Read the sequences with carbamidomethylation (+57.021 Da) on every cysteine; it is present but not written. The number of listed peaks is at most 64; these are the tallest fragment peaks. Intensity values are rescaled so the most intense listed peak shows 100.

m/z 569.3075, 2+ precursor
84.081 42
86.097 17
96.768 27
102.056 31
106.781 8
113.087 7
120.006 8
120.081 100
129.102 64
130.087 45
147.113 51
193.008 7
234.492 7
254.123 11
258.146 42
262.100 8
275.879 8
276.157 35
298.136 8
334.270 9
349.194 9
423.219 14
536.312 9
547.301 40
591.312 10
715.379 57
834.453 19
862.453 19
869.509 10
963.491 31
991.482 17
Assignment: NRYLPAFEK
Reliability: very high, 99%
Formula: C53H80N14O14 | Theoretical neutral mass: 1136.5978 Da | Mass error: +2.3 ppm | Observed mass: 1136.600 Da | Order not fixed by the main ion series: N1-L4, P5-A6
Ions assigned: 147.113 -> y1; 276.157 -> y2; 423.219 -> y3; 591.312 -> y5; 547.301 -> b4; 715.379 -> b6; 862.453 -> b7; 991.482 -> b8; 129.102 -> y1-H2O; 130.087 -> y1-NH3; 258.146 -> y2-H2O; 254.123 -> b2-NH3; 349.194 -> b6-H2O++; 834.453 -> a7; 84.081 -> K-NH3 immonium; 86.097 -> L/I immonium; 102.056 -> E immonium; 120.081 -> F immonium

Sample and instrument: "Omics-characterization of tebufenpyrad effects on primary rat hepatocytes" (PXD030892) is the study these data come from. Biological source: Rattus norvegicus. Experimental condition: treatment: vehicle (DMSO); dose: 0 µM (1% DMSO); time: 24 h. Proteolysis: trypsin. Acquired on Q Exactive.